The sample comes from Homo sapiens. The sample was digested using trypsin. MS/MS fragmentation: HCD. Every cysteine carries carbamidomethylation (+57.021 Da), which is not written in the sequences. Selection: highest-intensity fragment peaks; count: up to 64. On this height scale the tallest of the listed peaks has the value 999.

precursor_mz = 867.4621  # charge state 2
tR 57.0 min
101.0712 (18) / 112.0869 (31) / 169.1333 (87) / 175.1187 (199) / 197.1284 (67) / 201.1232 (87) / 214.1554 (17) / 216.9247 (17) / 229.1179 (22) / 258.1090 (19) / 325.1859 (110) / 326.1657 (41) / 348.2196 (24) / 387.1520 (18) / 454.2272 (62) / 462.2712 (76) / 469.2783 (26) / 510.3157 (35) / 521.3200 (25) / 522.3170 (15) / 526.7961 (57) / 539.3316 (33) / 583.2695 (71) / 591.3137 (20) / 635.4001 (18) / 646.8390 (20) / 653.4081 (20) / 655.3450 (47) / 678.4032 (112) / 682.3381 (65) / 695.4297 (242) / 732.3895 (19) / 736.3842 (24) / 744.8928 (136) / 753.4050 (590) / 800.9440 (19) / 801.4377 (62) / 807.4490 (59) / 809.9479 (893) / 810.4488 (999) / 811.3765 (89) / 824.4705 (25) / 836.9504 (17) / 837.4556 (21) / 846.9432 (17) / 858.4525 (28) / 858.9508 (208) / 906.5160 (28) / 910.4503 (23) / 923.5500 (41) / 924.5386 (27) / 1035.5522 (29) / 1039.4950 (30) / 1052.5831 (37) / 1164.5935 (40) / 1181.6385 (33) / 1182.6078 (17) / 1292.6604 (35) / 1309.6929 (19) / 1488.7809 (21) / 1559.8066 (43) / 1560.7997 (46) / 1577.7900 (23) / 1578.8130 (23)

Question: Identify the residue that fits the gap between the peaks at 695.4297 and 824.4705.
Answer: That is a gap of 129.0408, so it matches glutamate (E) (residue mass 129.0426).

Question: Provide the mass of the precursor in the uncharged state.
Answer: Subtract 1.00728 from the m/z and multiply the result by 2: 1732.910 Da.

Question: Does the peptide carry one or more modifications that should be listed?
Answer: No, none to report.

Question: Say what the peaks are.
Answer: 175.12 [y1] | 695.43 [y6] | 824.47 [y7] | 923.55 [y8] | 462.27 [y8(2+)] | 1052.58 [y9] | 526.80 [y9(2+)] | 1181.64 [y10] | 591.31 [y10(2+)] | 1309.69 [y11] | 655.35 [y11(2+)] | 753.41 [y13(2+)] | 809.95 [y14(2+)] | 229.12 [b2] | 326.17 [b3] | 682.34 [b6] | 811.38 [b7] | 910.45 [b8] | 1039.50 [b9] | 1559.81 [b14] | 510.32 [y4-NH3] | 678.40 [y6-NH3] | 807.45 [y7-NH3] | 906.52 [y8-NH3] | 1035.55 [y9-NH3] | 1164.59 [y10-NH3] | 1292.66 [y11-NH3] | 646.84 [y11-NH3(2+)] | 1488.78 [y13-NH3] | 744.89 [y13-NH3(2+)] | 800.94 [y14-H2O(2+)] | 801.44 [y14-NH3(2+)] | 201.12 [a2] | 858.45 [p-H2O(2+)] | 858.95 [p-NH3(2+)] | 169.13 [int. PV-CO] | 197.13 [int. PV] | 258.11 [int. QE] | 325.19 [int. PVQ] | 387.15 [int. QEE] | 454.23 [int. PVQE] | 521.32 [int. PAPVR] | 583.27 [int. PVQEE] | 101.07 [Imm-Q] | 112.09 [Imm-R-NH3] | 810.45 [y14(2+)+i] | 1560.80 [b14+i]

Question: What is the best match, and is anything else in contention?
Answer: DIPVQEEVEPAPVRR
Estimated confidence: confident

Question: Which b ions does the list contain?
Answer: b2, b3, b6, b7, b8, b9 and b14.